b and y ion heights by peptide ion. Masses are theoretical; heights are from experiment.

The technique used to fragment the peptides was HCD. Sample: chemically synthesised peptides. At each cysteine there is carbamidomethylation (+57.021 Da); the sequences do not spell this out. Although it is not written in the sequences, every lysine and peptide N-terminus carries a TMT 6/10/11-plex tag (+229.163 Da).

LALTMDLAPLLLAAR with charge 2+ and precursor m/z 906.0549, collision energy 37
175.119|37 "y1"
246.156|6 "y2"
317.193|9 "y3"
343.254|82 "b1"
414.291|98 "b2"
430.277|8 "y4"
527.375|55 "b3"
543.361|5 "y5"
628.423|33 "b4"
656.445|2 "y6"
753.498|35 "y7"
759.464|10 "b5"
824.535|22 "y8"
874.491|90 "b6"
937.619|100 "y9"
987.575|31 "b7"
1052.646|26 "y10"
1058.612|70 "b8"
1155.665|2 "b9"
1183.687|31 "y11"
1268.749|7 "b10"
1284.734|56 "y12"
1381.833|4 "b11"
1397.818|38 "y13"
1468.856|56 "y14"
1494.917|1 "b12"

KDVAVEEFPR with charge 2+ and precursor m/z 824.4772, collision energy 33
175.119|30 "y1"
272.172|38 "y2"
419.240|87 "y3"
486.318|14 "b5^2+"
548.283|60 "y4"
550.839|31 "b6^2+"
587.428|24 "b1"
615.361|100 "b7^2+"
677.325|8 "y5"
688.895|49 "b8^2+"
702.455|78 "b2"
737.421|8 "b9^2+"
776.394|5 "y6"
801.523|16 "b3"
847.431|20 "y7"
872.561|23 "b4"
946.499|84 "y8"
971.629|23 "b5"
1061.526|27 "y9"
1100.672|50 "b6"
1229.714|60 "b7"
1376.783|21 "b8"
1473.835|13 "b9"

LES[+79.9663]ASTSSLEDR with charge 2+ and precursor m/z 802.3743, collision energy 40
175.119|100 "y1"
290.146|40 "y2"
343.254|33 "b1"
419.188|6 "y3"
472.297|25 "b2"
532.273|4 "y4"
619.305|5 "y5"
706.337|5 "y6"
894.416|5 "y8"
965.453|9 "y9"

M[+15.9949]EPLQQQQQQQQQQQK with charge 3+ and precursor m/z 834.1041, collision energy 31
376.276|57 "y1"
504.334|79 "y2"
506.248|44 "b2"
632.393|66 "y3"
716.385|63 "b4"
760.451|72 "y4"
844.444|100 "b5"
888.510|53 "y5"
972.502|63 "b6"
1016.569|39 "y6"
1100.561|48 "b7"
1144.627|38 "y7"
1228.619|39 "b8"
1272.686|23 "y8"
1356.678|20 "b9"
1400.744|16 "y9"
1484.736|14 "b10"

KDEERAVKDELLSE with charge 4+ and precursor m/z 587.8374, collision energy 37
148.060|28 "y1"
235.092|40 "y2"
294.218|7 "b1^2+"
348.177|1 "y3"
351.731|22 "b2^2+"
372.885|4 "b5^3+"
416.252|15 "b3^2+"
558.824|2 "b5^2+"
581.332|12 "y8^2+"
587.015|35 "b9^3+"
587.428|100 "b1"
630.030|51 "b10^3+"
667.724|39 "b11^3+"
702.455|5 "b2"
705.419|23 "b12^3+"
734.430|5 "b13^3+"
759.422|6 "y11^2+"
823.944|6 "y12^2+"
831.498|2 "b3"

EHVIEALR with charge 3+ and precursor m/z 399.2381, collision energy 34
175.119|21 "y1"
248.639|22 "b2^2+"
288.203|3 "y2"
298.174|5 "b3^2+"
354.716|1 "b4^2+"
359.213|36 "b1"
419.237|2 "b5^2+"
488.283|51 "y4"
496.272|100 "b2"
595.340|14 "b3"
601.367|42 "y5"
700.435|5 "y6"

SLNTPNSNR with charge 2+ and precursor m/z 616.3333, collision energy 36
175.119|100 "y1"
317.202|38 "b1"
430.286|23 "b2"
544.329|57 "b3"
587.290|50 "y5"
645.377|86 "b4"
688.337|13 "y6"
802.380|35 "y7"
856.473|17 "b6"
915.464|32 "y8"
943.505|10 "b7"
1057.548|49 "b8"